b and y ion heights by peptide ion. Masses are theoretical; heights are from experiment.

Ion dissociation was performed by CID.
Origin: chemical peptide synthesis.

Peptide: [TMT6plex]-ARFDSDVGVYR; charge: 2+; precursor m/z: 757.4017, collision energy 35
301.207 1 b1+
457.308 3 b2+
461.235 4 b6++
494.272 2 y4+
539.280 3 b8++
588.814 7 b9++
593.341 100 y5+
604.377 1 b3+
670.346 7 b10++
708.367 2 y6+
719.404 36 b4+
795.400 30 y7+
910.427 2 y8+
921.463 79 b6+
1020.531 2 b7+
1057.495 4 y9+
1077.553 2 b8+
1176.621 4 b9+
1339.684 7 b10+

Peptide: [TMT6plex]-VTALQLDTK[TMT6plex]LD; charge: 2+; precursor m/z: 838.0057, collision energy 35
329.239 28 b1+
430.286 21 b2+
501.323 44 b3+
587.848 5 y8++
604.387 12 y3+
614.407 35 b4+
705.434 100 y4+
714.945 26 b9++
742.466 49 b5+
820.461 33 y5+
855.550 12 b6+
933.545 26 y6+
970.577 65 b7+
1061.604 16 y7+
1071.625 5 b8+
1174.688 16 y8+
1245.725 11 y9+
1346.773 12 y10+
1428.883 2 b9+

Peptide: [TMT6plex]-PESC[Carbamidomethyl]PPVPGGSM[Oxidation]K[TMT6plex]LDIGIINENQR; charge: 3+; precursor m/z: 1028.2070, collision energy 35
456.266 8 b2+
586.307 25 y10++
703.328 33 b4+
773.390 8 y6+
943.496 17 y8+
956.507 8 b14++
995.533 33 y16++
996.502 100 b7+
1014.021 17 b15++
1044.059 25 y17++
1056.580 67 y9+
1070.563 8 b16++
1155.615 8 b18++
1171.607 8 y10+
1190.646 42 y20++
1314.178 25 y22++
1333.700 8 b21++
1454.751 17 b23++

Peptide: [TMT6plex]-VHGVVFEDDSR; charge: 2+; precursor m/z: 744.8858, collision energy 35
262.151 75 y2+
329.239 27 b1+
361.232 1 b5++
377.178 25 y3+
434.766 1 b6++
466.298 19 b2+
483.730 2 y8++
492.205 11 y4+
499.287 2 b7++
523.319 9 b3+
556.801 3 b8++
580.770 17 y10++
614.314 7 b9++
621.247 4 y5+
622.387 25 b4+
657.830 3 b10++
721.456 24 b5+
768.316 12 y6+
867.384 14 y7+
868.524 21 b6+
966.453 7 y8+
997.567 16 b7+
1023.474 32 y9+
1112.594 40 b8+
1160.533 50 y10+
1227.621 100 b9+
1314.653 4 b10+

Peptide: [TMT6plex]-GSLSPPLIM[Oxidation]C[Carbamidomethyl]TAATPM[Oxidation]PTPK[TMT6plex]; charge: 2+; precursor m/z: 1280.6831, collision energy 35
374.224 6 b2+
376.276 11 y1+
473.328 66 y2+
487.308 19 b3+
574.376 66 y3+
671.429 51 y4+
710.362 62 y11++
783.880 2 y12++
818.464 19 y5+
840.422 4 y13++
881.529 23 b7+
915.517 91 y6+
945.490 2 y15++
994.613 72 b8+
1016.565 36 y7+
1037.533 13 y17++
1087.602 15 y8+
1094.075 4 y18++
1137.591 9 y19++
1141.649 13 b9+
1158.639 17 y9+
1259.687 28 y10+
1402.727 8 b11+
1419.717 6 y11+
1473.764 19 b12+
1544.801 40 b13+
1566.753 17 y12+
1645.849 100 b14+
1679.837 6 y13+
1889.974 21 y15+
1987.026 36 y16+